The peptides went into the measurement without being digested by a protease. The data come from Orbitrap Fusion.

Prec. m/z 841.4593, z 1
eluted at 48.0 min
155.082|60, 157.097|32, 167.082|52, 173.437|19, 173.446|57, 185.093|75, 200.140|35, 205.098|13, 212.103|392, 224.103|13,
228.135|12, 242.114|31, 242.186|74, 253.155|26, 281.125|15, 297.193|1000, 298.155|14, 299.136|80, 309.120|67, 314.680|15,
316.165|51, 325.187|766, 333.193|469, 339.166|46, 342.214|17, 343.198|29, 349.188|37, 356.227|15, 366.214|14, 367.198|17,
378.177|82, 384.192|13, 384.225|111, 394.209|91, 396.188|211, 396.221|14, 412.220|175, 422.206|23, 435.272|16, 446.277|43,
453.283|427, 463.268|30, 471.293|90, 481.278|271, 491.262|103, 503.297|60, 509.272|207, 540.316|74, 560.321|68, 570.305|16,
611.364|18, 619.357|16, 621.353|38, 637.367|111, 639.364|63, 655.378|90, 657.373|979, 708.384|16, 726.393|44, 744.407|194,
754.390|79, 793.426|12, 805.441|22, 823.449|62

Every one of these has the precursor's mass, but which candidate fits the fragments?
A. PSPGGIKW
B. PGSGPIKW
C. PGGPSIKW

Best fit: A

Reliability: 99%
Peak labels: a2 at 157.097 | b2 at 185.093 | y1 at 205.098 | int. PGG at 212.103 | int. SPG-H2O at 224.103 | int. GGI at 228.135 | int. SPG at 242.114 | int. SPGG at 299.136 | int. PGGI at 325.187 | y2 at 333.193 | b4 at 339.166 | int. GGIK at 356.227 | b5-H2O at 378.177 | b5 at 396.188 | y3 at 446.277 | int. PGGIK at 453.283 | a6 at 481.278 | b6-H2O at 491.262 | y4 at 503.297 | b6 at 509.272 | y5 at 560.321 | b7-H2O at 619.357 | b7 at 637.367 | y6 at 657.373 | y7-H2O at 726.393 | y7 at 744.407 | precursor-H2O at 823.449